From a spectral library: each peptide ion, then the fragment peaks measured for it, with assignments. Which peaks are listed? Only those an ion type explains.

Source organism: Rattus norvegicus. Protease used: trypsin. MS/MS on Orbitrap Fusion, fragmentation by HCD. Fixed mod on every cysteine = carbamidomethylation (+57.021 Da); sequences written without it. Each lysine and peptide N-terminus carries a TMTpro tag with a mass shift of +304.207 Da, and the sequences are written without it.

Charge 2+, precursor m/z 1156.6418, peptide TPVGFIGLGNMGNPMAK
254.150[8] "internal PVG", 305.214[46] "tag ion", 378.267[23] "a1", 401.218[10] "internal PVGF", 406.262[100] "b1", 451.320[65] "y1", 522.357[30] "y2", 574.388[16] "a3",
602.383[30] "b3", 659.404[15] "b4", 750.450[85] "y4", 778.478[12] "a5", 806.472[30] "b5", 919.557[14] "b6", 921.515[13] "y6", 976.576[10] "b7",
1052.554[8] "y7", 1089.663[10] "b8", 1223.618[8] "y9", 1393.725[7] "y11"
Confidence: firm, 99%